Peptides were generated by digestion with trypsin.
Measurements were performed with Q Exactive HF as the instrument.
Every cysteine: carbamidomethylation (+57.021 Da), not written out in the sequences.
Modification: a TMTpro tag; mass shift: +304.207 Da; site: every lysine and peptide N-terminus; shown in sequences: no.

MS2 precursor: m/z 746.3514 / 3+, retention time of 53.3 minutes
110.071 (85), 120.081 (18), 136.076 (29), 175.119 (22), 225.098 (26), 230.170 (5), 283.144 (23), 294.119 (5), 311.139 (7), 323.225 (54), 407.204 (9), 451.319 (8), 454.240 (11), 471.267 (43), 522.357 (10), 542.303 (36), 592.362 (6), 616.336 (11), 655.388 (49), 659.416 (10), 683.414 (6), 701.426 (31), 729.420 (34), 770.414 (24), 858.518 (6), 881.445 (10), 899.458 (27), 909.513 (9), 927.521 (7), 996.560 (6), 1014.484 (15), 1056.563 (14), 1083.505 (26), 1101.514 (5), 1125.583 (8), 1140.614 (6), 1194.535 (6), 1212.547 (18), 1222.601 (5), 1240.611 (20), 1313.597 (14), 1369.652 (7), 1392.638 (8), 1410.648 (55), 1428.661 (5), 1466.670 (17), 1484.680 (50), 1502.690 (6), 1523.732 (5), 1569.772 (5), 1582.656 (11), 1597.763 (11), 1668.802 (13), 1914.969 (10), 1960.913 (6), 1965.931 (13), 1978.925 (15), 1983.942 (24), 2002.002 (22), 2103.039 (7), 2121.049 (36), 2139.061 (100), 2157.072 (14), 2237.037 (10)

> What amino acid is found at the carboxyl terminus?
Arginine, i.e. R.

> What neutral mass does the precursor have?
M = (m/z − 1.00728) × 3 = 2236.032 Da.

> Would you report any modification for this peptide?
Yes, the following: phosphorylation on S8.

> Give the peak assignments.
110.071: H immonium
175.119: y1
454.240: y4-NH3
471.267: y4
542.303: y5
616.336: b3
655.388: y6
701.426: a4
729.420: b4
770.414: y7
881.445: y8-H2O
899.458: y8
909.513: b6-H2O
927.521: b6
1014.484: y9
1056.563: b7
1083.505: y10-H3PO4
1125.583: b8-H3PO4
1212.547: y11-H3PO4
1240.611: b9-H3PO4
1313.597: y12-H3PO4
1369.652: b10-H3PO4
1410.648: y13-H3PO4
1484.680: b11-H3PO4
1523.732: y14-H3PO4
1582.656: b11
1597.763: b12-H3PO4
1668.802: b13-H3PO4
2237.037: parent

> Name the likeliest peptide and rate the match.
HSSLPTES[Phospho]DEDIAPAQR, 0.99

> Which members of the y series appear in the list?
y1, y4, y5, y6, y7, y8 and y9.

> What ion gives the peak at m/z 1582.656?
The ion observed at m/z 1582.656 is b11. It represents the first 11 residues (HSSLPTESDED), charge 1+.